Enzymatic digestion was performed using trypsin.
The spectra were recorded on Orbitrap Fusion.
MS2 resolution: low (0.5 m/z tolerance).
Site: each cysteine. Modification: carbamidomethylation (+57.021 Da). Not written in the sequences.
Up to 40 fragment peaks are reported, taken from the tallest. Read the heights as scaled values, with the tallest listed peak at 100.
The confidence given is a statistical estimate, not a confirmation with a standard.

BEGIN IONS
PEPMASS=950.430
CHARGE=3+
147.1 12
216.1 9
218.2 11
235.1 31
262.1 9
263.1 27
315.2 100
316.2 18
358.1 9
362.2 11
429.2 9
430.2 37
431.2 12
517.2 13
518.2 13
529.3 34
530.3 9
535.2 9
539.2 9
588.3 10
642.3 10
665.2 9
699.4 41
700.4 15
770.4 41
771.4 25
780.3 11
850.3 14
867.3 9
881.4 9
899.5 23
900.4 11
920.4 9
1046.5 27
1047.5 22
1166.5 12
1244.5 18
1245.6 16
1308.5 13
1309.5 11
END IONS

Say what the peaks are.
147.1 y1 +K; 218.2 y2 +A; 315.2 y3 +P; 430.2 y4 +D; 216.1 y4^2; 529.3 y5 +V; 642.3 y6 +I; 699.4 y7 +G; 770.4 y8 +A; 899.5 y9 +E; 1046.5 y10 +F; 1308.5 y12 +DM(+15.99); 263.1 b2 +DF; 535.2 b5 +NTG; 867.3 b8 +FNA; 1166.5 b11 +ANN; 881.4 y9-H2O; 517.2 b5-H2O; 665.2 b6-NH3; 850.3 b8-NH3; 920.4 b9-H2O; 235.1 a2; 431.2 y4 iso1; 530.3 y5 iso1; 700.4 y7 iso1; 900.4 y9 iso1; 1047.5 y10 iso1; 1309.5 y12 iso1

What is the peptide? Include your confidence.
DFNTGFNAANNEFVDM(+15.99)FEAGIVDPAK
Estimated confidence: near certain

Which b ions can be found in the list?
b2, b5, b8 and b11.